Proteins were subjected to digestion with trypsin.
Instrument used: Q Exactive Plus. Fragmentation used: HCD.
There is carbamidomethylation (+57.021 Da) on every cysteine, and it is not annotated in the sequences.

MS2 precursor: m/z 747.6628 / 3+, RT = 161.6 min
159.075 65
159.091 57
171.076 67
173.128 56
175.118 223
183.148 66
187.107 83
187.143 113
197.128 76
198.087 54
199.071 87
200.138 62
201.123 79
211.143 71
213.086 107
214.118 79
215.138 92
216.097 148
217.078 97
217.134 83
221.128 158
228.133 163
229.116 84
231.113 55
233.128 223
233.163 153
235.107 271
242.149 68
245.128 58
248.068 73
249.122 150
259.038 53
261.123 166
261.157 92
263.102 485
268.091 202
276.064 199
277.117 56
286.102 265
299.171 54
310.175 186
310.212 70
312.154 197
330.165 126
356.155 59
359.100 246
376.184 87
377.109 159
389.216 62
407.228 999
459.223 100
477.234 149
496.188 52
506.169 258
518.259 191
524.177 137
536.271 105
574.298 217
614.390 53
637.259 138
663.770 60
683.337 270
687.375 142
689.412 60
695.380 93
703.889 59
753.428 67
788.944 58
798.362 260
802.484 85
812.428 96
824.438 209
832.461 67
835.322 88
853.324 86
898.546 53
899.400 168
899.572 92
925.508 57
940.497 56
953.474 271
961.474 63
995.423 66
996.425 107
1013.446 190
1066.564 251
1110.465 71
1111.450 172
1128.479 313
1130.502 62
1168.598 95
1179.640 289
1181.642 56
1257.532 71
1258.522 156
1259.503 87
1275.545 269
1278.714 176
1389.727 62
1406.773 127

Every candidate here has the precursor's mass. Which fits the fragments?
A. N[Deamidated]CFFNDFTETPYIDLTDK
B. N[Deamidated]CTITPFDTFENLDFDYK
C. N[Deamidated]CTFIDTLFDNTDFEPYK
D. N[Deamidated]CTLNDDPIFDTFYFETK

The peptide is N[Deamidated]CTFIDTLFDNTDFEPYK (C). Matched b and y ion counts: 1 for A, 3 for B, 14 for C and 2 for D.

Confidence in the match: 99%
Fragment annotation: 248.068 [a2], 259.038 [b2-NH3], 276.064 [b2], 310.175 [y2], 312.154 [internal-IDT-H2O], 330.165 [internal-IDT], 359.100 [b3-H2O], 376.184 [internal-FID], 377.109 [b3], 389.216 [y3-H2O], 407.228 [y3], 477.234 [internal-TFID], 506.169 [b4-H2O], 518.259 [y4-H2O], 524.177 [b4], 536.271 [y4], 637.259 [b5], 683.337 [y5], 798.362 [y6], 835.322 [b7-H2O], 853.324 [b7], 899.400 [y7], 996.425 [y8-NH3], 1013.446 [y8], 1110.465 [y9-H2O], 1111.450 [y9-NH3], 1128.479 [y9], 1257.532 [y10-H2O], 1258.522 [y10-NH3], 1275.545 [y10]